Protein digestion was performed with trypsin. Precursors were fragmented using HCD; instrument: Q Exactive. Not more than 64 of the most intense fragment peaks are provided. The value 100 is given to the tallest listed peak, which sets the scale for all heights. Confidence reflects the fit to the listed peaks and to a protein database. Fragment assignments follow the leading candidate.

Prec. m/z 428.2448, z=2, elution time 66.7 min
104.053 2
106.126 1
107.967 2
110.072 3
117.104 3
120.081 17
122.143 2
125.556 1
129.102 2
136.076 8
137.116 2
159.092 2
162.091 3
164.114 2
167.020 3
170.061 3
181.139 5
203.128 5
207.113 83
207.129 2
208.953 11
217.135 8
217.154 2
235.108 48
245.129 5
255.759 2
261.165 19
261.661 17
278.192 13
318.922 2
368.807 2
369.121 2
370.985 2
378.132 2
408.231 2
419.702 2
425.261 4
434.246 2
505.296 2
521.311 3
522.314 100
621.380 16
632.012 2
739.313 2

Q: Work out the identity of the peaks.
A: 181.139 = y1+; 278.192 = y2+; 425.261 = y3+; 522.314 = y4+; 261.661 = y4++; 621.380 = y5+; 235.108 = b2+; 164.114 = y1-NH3+; 261.165 = y2-NH3+; 408.231 = y3-NH3+; 207.113 = a2+; 217.135 = internal PF-CO; 245.129 = internal PF; 120.081 = F immonium

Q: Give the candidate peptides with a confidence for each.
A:
1. SFVPFPR[+6.0201] (secure)

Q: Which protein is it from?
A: Decreased expression in renal and prostate cancer protein (DERPC, P0CG12), residues 488 to 494.

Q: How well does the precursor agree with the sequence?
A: The deviation from the calculated m/z of 428.2446 is +0.5 ppm.

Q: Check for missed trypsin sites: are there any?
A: No missed cleavages.

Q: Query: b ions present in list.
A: b2.